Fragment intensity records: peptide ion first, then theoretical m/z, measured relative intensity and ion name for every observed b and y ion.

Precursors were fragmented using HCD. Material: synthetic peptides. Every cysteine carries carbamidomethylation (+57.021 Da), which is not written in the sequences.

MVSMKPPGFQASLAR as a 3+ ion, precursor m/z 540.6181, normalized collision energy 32
> 175.119[4] <y1>
> 231.116[15] <b2>
> 246.156[2] <y2>
> 318.148[3] <b3>
> 359.240[1] <y3>
> 446.272[7] <y4>
> 473.759[11] <y9^2>
> 517.309[14] <y5>
> 522.285[100] <y10^2>
> 577.284[1] <b5>
> 586.333[11] <y11^2>
> 645.368[6] <y6>
> 651.853[1] <y12^2>
> 695.369[14] <y13^2>
> 744.903[4] <y14^2>
> 792.436[2] <y7>
> 828.411[1] <b8>
> 849.458[4] <y8>
> 946.510[17] <y9>
> 975.479[1] <b9>
> 1043.563[50] <y10>
> 1171.658[1] <y11>

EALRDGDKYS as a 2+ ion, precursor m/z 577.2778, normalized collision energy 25
> 106.050[1] <y1>
> 201.087[3] <b2>
> 269.113[26] <y2>
> 397.208[6] <y3>
> 443.225[8] <b8^2>
> 470.272[3] <b4>
> 477.238[2] <y8^2>
> 512.757[7] <y9^2>
> 524.757[100] <b9^2>
> 569.257[9] <y5>
> 585.299[7] <b5>
> 642.321[2] <b6>
> 684.284[3] <y6>
> 757.348[16] <b7>
> 885.442[46] <b8>
> 953.469[2] <y8>

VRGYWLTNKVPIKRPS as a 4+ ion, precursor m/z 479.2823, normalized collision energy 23
> 106.050[2] <y1>
> 203.103[4] <y2>
> 244.153[1] <y4^2>
> 256.177[1] <b2>
> 331.674[14] <b5^2>
> 346.885[1] <y9^3>
> 349.221[6] <y6^2>
> 359.204[2] <y3>
> 373.542[1] <b9^3>
> 380.568[16] <y10^3>
> 388.216[9] <b6^2>
> 398.756[2] <y7^2>
> 418.263[10] <y11^3>
> 438.740[5] <b7^2>
> 462.803[4] <y8^2>
> 476.262[10] <b4>
> 480.289[4] <y12^3>
> 487.299[9] <y4>
> 519.825[24] <y9^2>
> 553.651[1] <y14^3>
> 559.809[2] <b9^2>
> 570.348[100] <y10^2>
> 571.342[14] <b14^3>
> 600.383[1] <y5>
> 609.343[10] <b10^2>
> 626.890[22] <y11^2>
> 657.870[1] <b11^2>
> 662.341[32] <b5>
> 697.436[13] <y6>
> 714.411[1] <b12^2>
> 775.425[7] <b6>
> 796.504[1] <y7>

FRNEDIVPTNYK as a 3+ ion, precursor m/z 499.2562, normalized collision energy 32
> 147.113[3] <y1>
> 274.135[1] <b4^2>
> 304.177[1] <b2>
> 310.176[6] <y2>
> 311.663[25] <y5^2>
> 331.648[8] <b5^2>
> 361.198[1] <y6^2>
> 388.190[2] <b6^2>
> 418.220[1] <b3>
> 424.219[10] <y3>
> 525.267[12] <y4>
> 547.262[4] <b4>
> 622.320[87] <y5>
> 662.289[100] <b5>
> 721.388[8] <y6>
> 775.373[66] <b6>
> 834.472[1] <y7>
> 874.442[6] <b7>

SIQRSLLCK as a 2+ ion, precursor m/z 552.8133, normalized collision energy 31
> 147.113[25] <y1>
> 201.123[9] <b2>
> 286.661[1] <b5^2>
> 307.143[63] <y2>
> 343.203[3] <b6^2>
> 399.745[2] <b7^2>
> 420.228[12] <y3>
> 452.755[10] <y7^2>
> 479.761[1] <b8^2>
> 485.283[6] <b4>
> 509.297[3] <y8^2>
> 533.312[2] <y4>
> 572.315[6] <b5>
> 620.344[5] <y5>
> 685.399[33] <b6>
> 776.445[7] <y6>
> 798.483[100] <b7>
> 904.503[24] <y7>
> 958.514[28] <b8>